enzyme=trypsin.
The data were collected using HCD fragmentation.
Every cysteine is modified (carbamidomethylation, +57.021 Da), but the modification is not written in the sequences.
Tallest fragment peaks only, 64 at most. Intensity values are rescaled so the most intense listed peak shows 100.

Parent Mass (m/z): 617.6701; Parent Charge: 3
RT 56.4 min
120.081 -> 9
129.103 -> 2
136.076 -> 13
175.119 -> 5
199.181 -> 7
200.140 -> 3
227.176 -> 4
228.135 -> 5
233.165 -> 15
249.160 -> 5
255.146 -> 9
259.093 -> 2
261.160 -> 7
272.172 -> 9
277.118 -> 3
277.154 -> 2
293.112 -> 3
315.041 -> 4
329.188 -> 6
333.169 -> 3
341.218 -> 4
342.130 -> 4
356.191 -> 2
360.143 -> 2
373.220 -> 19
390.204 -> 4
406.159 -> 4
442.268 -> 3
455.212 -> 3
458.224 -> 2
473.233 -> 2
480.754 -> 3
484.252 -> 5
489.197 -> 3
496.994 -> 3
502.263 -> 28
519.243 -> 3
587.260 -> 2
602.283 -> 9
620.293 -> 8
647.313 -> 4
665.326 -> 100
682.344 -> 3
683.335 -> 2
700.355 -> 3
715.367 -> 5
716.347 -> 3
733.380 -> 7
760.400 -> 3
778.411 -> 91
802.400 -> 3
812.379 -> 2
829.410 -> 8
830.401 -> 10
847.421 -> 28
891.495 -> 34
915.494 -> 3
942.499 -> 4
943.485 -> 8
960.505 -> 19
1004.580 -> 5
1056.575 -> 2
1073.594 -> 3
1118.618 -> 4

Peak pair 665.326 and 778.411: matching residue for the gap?
With a residue mass of 113.084, leucine or isoleucine (L/I) matches the gap of 113.085.

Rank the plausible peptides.
- IFEETLNILIYETPR | 99%

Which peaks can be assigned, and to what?
665.326 y5, 778.411 y6, 891.495 y7, 502.263 y4, 847.421 b7, 960.505 b8, 373.220 y3, 233.165 a2, 136.076 immonium Y, 830.401 b7-NH3, 120.081 immonium F, 255.146 y2-NH3, 602.283 b5-H2O, 272.172 y2, 620.293 b5, 829.410 b7-H2O, 943.485 b8-NH3, 261.160 b2, 733.380 b6, 199.181 IL-CO internal, 715.367 b6-H2O, 249.160 IY-CO internal, 175.119 y1, 1004.580 y8, 484.252 y4-H2O, 228.135 LN internal, 1118.618 y9, 406.159 FEE internal, 390.204 b3, 227.176 IL internal, 942.499 b8-H2O, 647.313 y5-H2O, 342.130 EET-H2O internal, 341.218 LNI internal, 277.118 FE internal, 519.243 b4, 1073.594 b9, 760.400 y6-H2O, 293.112 YE internal, 442.268 TLNI internal, 200.140 LN-CO internal, 333.169 y5 2+, 277.154 IY internal, 458.224 ETLN internal, 356.191 y3-NH3, 360.143 EET internal, 259.093 EE internal

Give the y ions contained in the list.
y1, y2, y3, y4, y5, y6, y7, y8 and y9.

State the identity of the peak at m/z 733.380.
You are looking at b6 at m/z 733.380, which corresponds to the first 6 residues (IFEETL), charge 1+.

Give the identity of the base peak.
What appears at m/z 665.326 is y5, namely the last 5 residues (YETPR), charge 1+.